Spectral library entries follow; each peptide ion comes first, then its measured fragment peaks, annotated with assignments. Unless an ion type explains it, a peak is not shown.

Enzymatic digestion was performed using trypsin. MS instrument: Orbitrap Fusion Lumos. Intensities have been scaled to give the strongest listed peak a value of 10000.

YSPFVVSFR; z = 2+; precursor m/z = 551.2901
120.08  555 immonium F
136.08  1981 immonium Y
157.10  169 SP-CO internal
158.09  101 y1-NH3
175.12  539 y1
185.09  155 SP internal
217.13  3420 PF-CO internal
219.15  345 FV-CO internal
223.11  2065 a2
245.13  2966 PF internal
247.14  154 FV internal
251.10  717 b2
305.16  139 y2-NH3
322.19  217 y2
332.16  262 SPF internal
344.20  1186 PFV internal
392.19  347 y3-NH3
409.22  1343 y3
431.23  108 SPFV internal
443.26  137 PFVV internal
491.27  183 y4-NH3
508.29  4490 y4
607.35  7344 y5
754.42  5830 y6
834.45  105 y7-NH3
851.48  10000 y7
938.51  865 y8
Confidence: very strong

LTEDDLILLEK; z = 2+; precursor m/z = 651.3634
147.11  2051 y1
187.14  9023 a2
197.13  3555 b2-H2O
203.10  2502 TE-CO internal
215.14  4783 b2
227.17  1310 LI internal
231.10  1583 TE internal
258.14  2307 y2-H2O
276.16  2520 y2
326.17  1041 b3-H2O
342.20  1080 DLI internal
344.14  1621 DDL internal
360.10  1076 EDD internal
389.24  4688 y3
457.23  2478 DDLI internal
473.19  2206 EDDL internal
502.32  8506 y4
556.22  1558 b5-H2O
574.24  1530 b5
615.41  3877 y5
669.31  1632 b6-H2O
687.32  1378 b6
728.49  2585 y6
782.39  1044 b7-H2O
800.40  1104 b7
843.52  2908 y7
958.54  7656 y8
1069.58  1442 y9-H2O
1087.59  10000 y9
1188.63  5986 y10
Confidence: very strong

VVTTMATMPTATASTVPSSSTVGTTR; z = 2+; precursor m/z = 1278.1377
175.12  465 y1
199.14  585 b2
286.12  567 TMA-H2O internal
304.13  562 TMA internal
383.23  1130 b4-H2O
405.18  623 TTMA internal
434.23  1020 y4
514.27  665 b5-H2O
532.28  449 b5
533.30  470 y5
585.30  527 b6-H2O
686.35  1830 b7-H2O
704.36  450 b7
817.39  534 b8-H2O
975.48  868 y10-NH3
992.50  9673 y10
1091.56  1170 y11
1192.62  594 y12
1350.68  1700 y14
1451.73  1854 y15
1522.76  638 y16
1702.87  491 y18-H2O
1720.87  10000 y18
1952.96  750 y20
Confidence: very strong

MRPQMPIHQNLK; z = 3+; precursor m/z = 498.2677
101.07  912 immonium Q
104.05  2913 immonium M
110.07  5479 immonium H
129.10  5220 y1-H2O
130.09  2817 y1-NH3
147.11  2666 y1
226.12  1888 PQ internal
243.14  1105 y4-NH3^2
266.12  1324 HQ internal
271.12  2869 b2-NH3
288.15  1469 b2
322.65  1284 b5^2
374.24  836 y3
380.17  1204 HQN internal
482.26  955 y8-NH3^2
484.29  1039 y4-H2O
485.27  2917 y4-NH3
493.25  1282 IHQN internal
502.30  2578 y4
513.26  9805 b4
616.30  4802 a5
639.36  9746 y5
644.30  9644 b5
741.36  1577 b6
752.44  1423 y6
826.44  4434 a7
849.49  5898 y7
854.44  5303 b7
991.50  4395 b8
1119.56  4431 b9
1233.60  10000 b10
1346.68  1312 b11
1492.78  9150 precursor
Confidence: very strong